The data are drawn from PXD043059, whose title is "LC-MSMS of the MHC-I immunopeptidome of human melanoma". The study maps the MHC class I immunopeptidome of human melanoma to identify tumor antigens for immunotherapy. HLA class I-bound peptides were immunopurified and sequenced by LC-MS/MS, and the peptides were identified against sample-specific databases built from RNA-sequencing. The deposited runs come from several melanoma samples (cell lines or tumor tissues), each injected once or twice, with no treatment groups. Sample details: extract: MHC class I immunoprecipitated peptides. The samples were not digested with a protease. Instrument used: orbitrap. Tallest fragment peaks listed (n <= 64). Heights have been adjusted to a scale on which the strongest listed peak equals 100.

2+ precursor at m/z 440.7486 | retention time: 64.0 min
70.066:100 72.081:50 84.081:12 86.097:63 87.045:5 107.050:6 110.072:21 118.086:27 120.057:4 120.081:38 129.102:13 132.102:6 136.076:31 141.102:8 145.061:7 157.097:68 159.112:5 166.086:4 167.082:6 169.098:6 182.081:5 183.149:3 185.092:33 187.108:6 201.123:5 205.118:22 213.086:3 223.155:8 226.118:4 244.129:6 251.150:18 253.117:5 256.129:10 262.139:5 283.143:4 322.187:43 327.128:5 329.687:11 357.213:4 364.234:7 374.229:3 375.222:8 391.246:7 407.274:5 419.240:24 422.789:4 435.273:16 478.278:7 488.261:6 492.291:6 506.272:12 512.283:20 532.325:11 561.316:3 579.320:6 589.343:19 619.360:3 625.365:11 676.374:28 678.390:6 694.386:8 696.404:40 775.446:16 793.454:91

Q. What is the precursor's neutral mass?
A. The neutral mass is 879.483 Da, from (m/z − 1.00728) × 2.

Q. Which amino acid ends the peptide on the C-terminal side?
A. That is valine (V).

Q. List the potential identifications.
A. SPALHIGSV
Probability correct: 99%
Alternative assignments: none close

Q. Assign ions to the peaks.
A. 118.086 [y1]; 205.118 [y2]; 262.139 [y3]; 375.222 [y4]; 512.283 [y5]; 625.365 [y6]; 696.404 [y7]; 793.454 [y8]; 185.092 [b2]; 256.129 [b3]; 506.272 [b5]; 619.360 [b6]; 676.374 [b7]; 187.108 [y2-H2O]; 244.129 [y3-H2O]; 357.213 [y4-H2O]; 678.390 [y7-H2O]; 775.446 [y8-H2O]; 167.082 [b2-H2O]; 488.261 [b5-H2O]; 329.687 [b7-H2O++]; 157.097 [a2]; 478.278 [a5]; 141.102 [PA-CO internal]; 145.061 [GS internal]; 169.098 [PA internal]; 223.155 [LH-CO internal]; 251.150 [LH internal]; 322.187 [ALH internal]; 364.234 [LHI internal]; 419.240 [PALH internal]; 435.273 [ALHI internal]; 532.325 [PALHI internal]; 589.343 [PALHIG internal]; 70.066 [imm. P]; 72.081 [imm. V]; 86.097 [imm. L/I]; 110.072 [imm. H]

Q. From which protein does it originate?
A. Protocadherin beta-15 (PCDHB15, Q9Y5E8), residues 465 to 473 (not unique: other genes encoding it, 12).